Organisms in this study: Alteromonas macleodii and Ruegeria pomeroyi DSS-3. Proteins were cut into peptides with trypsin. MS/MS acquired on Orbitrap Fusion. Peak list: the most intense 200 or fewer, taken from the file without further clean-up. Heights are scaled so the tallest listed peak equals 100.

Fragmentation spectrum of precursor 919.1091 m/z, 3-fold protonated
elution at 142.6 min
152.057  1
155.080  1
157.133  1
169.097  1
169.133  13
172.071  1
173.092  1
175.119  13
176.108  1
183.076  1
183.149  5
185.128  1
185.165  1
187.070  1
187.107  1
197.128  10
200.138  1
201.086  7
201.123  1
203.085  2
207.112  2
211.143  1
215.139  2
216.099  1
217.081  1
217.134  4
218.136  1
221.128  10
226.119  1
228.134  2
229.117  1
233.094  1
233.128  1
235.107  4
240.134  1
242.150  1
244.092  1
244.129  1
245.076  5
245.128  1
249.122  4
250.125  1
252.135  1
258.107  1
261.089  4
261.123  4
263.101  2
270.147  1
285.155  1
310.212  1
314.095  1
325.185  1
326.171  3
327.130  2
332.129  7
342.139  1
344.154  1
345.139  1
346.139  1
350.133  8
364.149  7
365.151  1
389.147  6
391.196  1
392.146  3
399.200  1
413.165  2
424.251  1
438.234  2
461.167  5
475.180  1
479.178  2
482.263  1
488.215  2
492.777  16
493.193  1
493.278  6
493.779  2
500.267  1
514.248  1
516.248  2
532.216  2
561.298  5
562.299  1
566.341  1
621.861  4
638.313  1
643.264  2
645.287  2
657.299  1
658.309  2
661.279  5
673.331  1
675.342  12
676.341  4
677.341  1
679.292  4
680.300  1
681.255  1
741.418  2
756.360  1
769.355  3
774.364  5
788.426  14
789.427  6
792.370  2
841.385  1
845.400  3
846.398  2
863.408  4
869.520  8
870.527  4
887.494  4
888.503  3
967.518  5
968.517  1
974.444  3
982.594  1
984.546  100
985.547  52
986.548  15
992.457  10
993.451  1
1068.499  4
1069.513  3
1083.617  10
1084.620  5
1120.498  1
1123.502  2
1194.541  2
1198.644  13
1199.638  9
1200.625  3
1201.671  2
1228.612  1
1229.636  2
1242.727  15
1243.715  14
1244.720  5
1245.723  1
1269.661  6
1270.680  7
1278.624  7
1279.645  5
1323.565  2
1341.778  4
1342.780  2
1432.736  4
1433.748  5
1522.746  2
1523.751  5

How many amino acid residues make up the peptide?
Residues: 25.

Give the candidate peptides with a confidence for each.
{"TFDESVLAEMAEYADVPVINGLTDR": 0.99}

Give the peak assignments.
984.55 is y9, 985.55 is y9+i, 492.78 is y9²⁺, 986.55 is y9+2i, 788.43 is y7, 169.13 is VP-CO internal, 1198.64 is y11, 175.12 is y1, 675.34 is y6, 197.13 is VP internal, 221.13 is a2, 1083.62 is y10, 992.46 is b9, 1199.64 is y11+i, 350.13 is YAD internal, 364.15 is b3, 201.09 is AE internal, 332.13 is AEM internal, 493.28 is y9²⁺+i, 1269.66 is y12, 789.43 is y7+i, 1084.62 is y10+i, 661.28 is b6-H2O, 774.36 is b7-H2O, 561.30 is y5, 967.52 is y9-NH3, 1433.75 is y13+i, 461.17 is EMAE internal, 245.08 is DE internal, 887.49 is y8, 1432.74 is y13, 676.34 is y6+i, 235.11 is YA internal, 249.12 is b2, 679.29 is b6, 261.09 is EM internal, 863.41 is b8, 845.40 is b8-H2O, 974.44 is b9-H2O, 392.15 is FDE internal, 888.50 is y8+i, 479.18 is FDES internal, 493.78 is y9²⁺+2i, 1123.50 is b10, 658.31 is y6-NH3, 215.14 is LT internal, 1194.54 is b11, 207.11 is YA-CO internal, 792.37 is b7, 1323.57 is b12, 263.10 is FD internal, 846.40 is b8-H2O+i, 203.09 is MA internal, 228.13 is IN internal, 233.09 is EM-CO internal, 310.21 is PVI internal, 391.20 is y3, 187.11 is SV internal, 968.52 is y9-NH3+i, 993.45 is b9+i, 475.18 is b4-H2O, 346.14 is b3-H2O, 493.19 is b4, 562.30 is y5+i, 285.16 is ING internal, 680.30 is b6+i, 677.34 is y6+2i, 169.10 is SV-H2O internal, 365.15 is b3+i, 187.07 is AD internal, 250.13 is b2+i, 200.14 is IN-CO internal, 244.13 is y4-NH3²⁺, 172.07 is NG internal, 217.08 is ES internal, 185.13 is LA internal, 183.08 is AE-H2O internal, 173.09 is AE-CO internal, 157.13 is LA-CO internal

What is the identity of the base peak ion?
Peak m/z 984.546 -> y9: the last 9 residues (PVINGLTDR), charge 1+.

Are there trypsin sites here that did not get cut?
No, none.

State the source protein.
Ornithine carbamoyltransferase (argF, Q5LUT9, Ruegeria pomeroyi), residues 108 to 132.

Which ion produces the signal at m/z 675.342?
The ion y6 accounts for m/z 675.342: the last 6 residues (NGLTDR), charge 1+.